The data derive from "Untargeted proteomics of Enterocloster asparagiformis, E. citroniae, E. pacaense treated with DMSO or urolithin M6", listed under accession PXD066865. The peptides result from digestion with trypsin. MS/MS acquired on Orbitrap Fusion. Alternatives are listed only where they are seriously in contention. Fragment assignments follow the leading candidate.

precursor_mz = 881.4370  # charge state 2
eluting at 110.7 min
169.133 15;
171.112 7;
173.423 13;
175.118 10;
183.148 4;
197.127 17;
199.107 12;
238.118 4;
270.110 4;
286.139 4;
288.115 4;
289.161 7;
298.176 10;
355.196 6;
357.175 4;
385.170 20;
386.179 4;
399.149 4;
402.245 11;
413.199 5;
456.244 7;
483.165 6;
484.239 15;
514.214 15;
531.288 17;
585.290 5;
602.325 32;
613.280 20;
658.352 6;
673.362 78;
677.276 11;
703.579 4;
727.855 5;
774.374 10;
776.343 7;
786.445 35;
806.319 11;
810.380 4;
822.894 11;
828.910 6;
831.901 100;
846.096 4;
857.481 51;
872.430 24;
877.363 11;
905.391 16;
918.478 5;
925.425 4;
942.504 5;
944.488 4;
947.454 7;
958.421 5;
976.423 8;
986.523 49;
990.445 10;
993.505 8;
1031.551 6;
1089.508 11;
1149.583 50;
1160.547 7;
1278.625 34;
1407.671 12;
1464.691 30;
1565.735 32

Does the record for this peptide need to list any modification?
The answer is no.

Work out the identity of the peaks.
y1 (175.12), y2 (289.16), y3 (402.25), y4 (531.29), y5 (602.33), y6 (673.36), y7 (786.45), y8 (857.48), y9 (986.52), y10 (1149.58), y11 (1278.63), y12 (1407.67), y13 (1464.69), y14 (1565.74), y15^2 (831.90), b2 (197.13), b3 (298.18), b4 (355.20), b5 (484.24), b6 (613.28), b7 (776.34), b8 (905.39), b9 (976.42), b10 (1089.51), b11 (1160.55), y5-17 (585.29), y14-18^2 (774.37), y15-18^2 (822.89), b9-18 (958.42), a2 (169.13), a5 (456.24), precursor-18^2 (872.43), PT-28 internal (171.11), PT internal (199.11), ELN internal (357.18), PTGE internal (385.17), PTGEE internal (514.21), PTGEEY internal (677.28)

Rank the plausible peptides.
  VPTGEEYEAIAAELNR (high, 99%)

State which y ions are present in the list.
y1, y2, y3, y4, y5, y6, y7, y8, y9, y10, y11, y12, y13, y14 and y15.